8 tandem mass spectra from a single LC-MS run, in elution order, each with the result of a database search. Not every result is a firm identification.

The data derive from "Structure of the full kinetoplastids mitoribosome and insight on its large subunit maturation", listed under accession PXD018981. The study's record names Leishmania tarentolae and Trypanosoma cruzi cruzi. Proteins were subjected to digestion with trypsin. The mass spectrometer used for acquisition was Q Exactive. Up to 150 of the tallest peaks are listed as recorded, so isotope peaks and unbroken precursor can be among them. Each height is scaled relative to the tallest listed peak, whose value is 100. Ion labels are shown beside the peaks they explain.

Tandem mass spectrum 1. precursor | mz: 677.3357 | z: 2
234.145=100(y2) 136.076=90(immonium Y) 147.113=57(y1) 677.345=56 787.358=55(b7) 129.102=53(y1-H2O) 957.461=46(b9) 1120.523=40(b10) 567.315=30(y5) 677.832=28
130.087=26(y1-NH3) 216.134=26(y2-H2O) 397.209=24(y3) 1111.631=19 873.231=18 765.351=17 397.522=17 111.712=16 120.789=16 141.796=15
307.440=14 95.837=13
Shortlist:
- EVDRATN[Deamidated]GLYSK - 90%
Calculated mass: 1352.6572 Da; Share of listed intensity explained: 70%; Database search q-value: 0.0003; Measured neutral mass: 1352.657 Da

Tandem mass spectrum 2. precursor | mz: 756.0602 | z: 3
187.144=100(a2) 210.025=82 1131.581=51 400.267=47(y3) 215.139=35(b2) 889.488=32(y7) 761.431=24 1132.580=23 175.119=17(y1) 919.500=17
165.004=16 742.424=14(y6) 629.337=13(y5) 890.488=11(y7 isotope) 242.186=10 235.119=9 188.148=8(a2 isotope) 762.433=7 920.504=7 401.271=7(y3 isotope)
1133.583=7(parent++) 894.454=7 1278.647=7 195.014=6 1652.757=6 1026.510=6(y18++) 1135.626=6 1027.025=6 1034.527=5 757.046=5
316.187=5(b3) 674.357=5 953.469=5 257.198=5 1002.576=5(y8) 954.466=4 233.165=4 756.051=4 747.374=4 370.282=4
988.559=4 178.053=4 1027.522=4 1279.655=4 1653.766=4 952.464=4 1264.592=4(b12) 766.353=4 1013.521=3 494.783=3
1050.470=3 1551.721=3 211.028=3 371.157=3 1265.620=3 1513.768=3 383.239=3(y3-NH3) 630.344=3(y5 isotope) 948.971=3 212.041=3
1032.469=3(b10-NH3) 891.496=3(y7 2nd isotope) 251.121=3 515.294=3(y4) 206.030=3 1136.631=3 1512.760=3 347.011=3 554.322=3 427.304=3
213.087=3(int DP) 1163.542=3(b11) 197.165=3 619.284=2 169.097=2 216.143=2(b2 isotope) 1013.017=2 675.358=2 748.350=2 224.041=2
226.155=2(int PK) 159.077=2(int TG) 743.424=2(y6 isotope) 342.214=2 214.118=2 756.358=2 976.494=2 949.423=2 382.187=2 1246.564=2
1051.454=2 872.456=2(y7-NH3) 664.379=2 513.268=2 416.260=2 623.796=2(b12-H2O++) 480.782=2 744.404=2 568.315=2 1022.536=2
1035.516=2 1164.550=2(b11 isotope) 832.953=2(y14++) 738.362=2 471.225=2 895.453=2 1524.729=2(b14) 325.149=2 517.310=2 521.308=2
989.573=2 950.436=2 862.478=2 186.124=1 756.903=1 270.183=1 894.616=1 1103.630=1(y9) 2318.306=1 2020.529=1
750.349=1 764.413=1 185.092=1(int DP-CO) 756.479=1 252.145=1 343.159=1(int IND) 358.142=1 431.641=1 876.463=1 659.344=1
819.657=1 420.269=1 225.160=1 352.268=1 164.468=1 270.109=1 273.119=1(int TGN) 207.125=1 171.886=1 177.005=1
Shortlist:
- TLTGNN[Deamidated]GRFSNTIFINDPKR - 70%
- TLTGN[Deamidated]NGRFSNTIFINDPKR - 25%
The peaks do not settle the modification site.
Measured neutral mass: 2265.159 Da

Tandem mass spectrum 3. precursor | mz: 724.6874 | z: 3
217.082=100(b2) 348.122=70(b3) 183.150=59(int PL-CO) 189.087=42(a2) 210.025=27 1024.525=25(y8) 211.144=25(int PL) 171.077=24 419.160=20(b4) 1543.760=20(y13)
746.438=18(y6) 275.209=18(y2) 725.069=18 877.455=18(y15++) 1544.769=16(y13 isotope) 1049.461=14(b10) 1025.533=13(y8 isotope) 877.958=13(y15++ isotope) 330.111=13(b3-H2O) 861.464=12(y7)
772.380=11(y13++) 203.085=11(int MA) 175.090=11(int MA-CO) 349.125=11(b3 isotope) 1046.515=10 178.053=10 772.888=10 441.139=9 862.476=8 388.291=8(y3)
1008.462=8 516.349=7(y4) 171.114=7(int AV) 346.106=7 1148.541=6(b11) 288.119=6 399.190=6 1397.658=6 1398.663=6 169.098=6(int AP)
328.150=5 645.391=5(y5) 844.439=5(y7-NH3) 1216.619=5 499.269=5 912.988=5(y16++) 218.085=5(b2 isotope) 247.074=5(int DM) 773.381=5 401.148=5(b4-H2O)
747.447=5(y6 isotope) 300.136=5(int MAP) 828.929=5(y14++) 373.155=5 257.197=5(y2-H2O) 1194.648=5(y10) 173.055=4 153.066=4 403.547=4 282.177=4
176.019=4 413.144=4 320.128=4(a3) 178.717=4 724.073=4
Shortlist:
- TDMAPLPTEAVYDTEQLKK and a sodium ion in place of a proton (+21.982 Da), position not fixed by the fragments - 90%
Measured neutral mass: 2171.040 Da

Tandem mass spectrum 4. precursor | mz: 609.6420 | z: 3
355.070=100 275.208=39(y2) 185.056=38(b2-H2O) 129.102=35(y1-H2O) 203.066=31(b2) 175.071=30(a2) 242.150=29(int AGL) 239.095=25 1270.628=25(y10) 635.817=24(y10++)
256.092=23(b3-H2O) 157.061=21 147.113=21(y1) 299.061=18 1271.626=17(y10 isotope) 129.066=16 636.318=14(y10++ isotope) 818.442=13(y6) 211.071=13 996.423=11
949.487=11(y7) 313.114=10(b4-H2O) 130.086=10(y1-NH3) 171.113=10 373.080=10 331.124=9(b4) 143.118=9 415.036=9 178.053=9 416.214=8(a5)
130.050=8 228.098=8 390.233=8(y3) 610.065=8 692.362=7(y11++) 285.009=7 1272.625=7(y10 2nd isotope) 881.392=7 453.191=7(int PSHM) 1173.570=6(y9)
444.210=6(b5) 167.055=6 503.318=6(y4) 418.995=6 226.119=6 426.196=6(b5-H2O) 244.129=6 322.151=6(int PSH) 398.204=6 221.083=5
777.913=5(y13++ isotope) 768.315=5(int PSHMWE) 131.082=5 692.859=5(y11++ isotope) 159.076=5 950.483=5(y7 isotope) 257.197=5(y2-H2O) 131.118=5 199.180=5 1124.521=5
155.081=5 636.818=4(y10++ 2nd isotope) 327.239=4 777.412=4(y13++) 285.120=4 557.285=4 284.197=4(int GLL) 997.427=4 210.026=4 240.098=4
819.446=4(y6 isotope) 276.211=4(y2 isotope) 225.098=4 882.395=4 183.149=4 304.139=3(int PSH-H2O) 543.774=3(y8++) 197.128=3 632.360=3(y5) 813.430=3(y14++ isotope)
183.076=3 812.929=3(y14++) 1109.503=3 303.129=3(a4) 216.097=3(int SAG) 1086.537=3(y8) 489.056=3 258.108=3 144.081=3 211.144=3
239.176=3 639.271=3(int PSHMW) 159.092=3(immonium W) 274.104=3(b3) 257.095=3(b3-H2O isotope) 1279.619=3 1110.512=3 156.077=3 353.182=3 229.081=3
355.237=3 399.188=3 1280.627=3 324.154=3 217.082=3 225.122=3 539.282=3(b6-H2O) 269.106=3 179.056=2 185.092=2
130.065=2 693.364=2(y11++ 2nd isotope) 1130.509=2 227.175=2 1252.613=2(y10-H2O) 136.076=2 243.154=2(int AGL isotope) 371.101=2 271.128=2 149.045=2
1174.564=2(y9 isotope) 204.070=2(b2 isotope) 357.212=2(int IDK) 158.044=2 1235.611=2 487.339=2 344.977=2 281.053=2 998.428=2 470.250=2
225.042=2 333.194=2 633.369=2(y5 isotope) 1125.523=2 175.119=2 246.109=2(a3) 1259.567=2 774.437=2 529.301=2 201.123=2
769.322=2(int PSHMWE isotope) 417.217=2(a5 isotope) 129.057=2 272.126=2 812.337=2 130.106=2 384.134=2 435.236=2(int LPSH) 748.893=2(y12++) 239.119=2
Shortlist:
- N[Deamidated]SAGLLPSHMWEIDKK - 99%
Calculated mass: 1825.9033 Da; Share of listed intensity explained: 52%; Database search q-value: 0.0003; Measured neutral mass: 1825.904 Da

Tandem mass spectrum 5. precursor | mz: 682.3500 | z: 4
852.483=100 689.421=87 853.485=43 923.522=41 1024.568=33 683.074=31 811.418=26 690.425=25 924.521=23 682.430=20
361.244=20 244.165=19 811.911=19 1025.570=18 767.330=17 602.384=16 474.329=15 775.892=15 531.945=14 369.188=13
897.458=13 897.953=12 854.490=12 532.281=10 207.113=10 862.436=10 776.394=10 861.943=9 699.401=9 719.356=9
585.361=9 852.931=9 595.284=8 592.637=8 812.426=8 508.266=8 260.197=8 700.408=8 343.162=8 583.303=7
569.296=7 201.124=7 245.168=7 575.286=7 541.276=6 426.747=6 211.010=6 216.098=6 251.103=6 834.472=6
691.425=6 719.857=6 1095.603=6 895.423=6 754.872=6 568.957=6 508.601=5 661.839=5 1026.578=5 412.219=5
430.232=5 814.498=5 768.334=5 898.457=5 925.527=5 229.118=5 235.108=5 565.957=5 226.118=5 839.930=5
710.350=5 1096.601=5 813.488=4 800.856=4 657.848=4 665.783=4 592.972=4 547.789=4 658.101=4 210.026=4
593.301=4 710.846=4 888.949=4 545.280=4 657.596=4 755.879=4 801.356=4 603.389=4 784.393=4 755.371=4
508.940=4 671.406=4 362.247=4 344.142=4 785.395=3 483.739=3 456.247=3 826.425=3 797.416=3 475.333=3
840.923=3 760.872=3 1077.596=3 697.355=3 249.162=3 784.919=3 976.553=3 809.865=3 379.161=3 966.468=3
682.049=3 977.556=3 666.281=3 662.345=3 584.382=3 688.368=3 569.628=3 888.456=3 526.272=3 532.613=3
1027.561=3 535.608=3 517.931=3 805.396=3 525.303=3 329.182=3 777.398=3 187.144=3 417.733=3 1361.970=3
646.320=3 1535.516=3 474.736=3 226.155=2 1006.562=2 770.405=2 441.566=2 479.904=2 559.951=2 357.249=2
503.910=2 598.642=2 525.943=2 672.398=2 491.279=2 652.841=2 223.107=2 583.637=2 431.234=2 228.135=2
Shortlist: no peptide assigned
Measured neutral mass: 2725.371 Da

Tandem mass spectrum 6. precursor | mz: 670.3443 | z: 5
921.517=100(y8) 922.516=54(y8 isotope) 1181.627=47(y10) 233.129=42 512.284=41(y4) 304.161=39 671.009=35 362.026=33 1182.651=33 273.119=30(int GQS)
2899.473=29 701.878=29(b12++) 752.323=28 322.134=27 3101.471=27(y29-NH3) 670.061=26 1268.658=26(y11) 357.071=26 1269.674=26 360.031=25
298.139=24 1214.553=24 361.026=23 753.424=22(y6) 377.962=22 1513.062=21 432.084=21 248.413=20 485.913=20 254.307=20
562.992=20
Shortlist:
- KVFDRESIQDALFASGGAGQSPYPALQHIDK picked at isotope +2 - 60%
Measured neutral mass: 3346.685 Da (M+2 peak)

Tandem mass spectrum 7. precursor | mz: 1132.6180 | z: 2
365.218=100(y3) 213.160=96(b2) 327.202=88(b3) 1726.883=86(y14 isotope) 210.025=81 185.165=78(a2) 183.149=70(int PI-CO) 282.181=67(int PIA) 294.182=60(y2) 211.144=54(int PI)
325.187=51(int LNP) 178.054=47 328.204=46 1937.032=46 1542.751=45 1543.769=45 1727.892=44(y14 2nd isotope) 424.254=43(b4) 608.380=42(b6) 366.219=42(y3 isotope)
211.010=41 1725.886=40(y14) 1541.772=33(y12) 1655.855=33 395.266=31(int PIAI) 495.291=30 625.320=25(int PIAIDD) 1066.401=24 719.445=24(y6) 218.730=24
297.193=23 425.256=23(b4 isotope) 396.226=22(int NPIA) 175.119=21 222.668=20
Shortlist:
- VLNPIAIDDYKWDQLIAFK picked at isotope +2 - 99%
Calculated mass: 2261.2096 Da; Share of listed intensity explained: 68%; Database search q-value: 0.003; Measured neutral mass: 2263.221 Da (M+2 peak)

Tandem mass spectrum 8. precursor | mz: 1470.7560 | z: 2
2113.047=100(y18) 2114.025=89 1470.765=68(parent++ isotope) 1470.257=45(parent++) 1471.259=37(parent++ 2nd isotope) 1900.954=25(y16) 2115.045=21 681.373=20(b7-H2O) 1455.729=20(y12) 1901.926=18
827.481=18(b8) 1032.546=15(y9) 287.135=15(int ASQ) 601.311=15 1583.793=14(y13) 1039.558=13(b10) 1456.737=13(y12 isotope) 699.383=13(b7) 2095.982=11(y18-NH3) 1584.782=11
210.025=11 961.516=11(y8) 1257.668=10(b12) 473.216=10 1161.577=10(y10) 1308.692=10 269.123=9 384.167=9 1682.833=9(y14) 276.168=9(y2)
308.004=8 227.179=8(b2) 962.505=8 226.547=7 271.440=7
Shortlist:
- LLWGGTAKPDAFVQFFEASQQQTLTR picked at isotope +1 - 90%
Calculated mass: 2938.4977 Da; Share of listed intensity explained: 67%; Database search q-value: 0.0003; Measured neutral mass: 2939.497 Da (M+1 peak)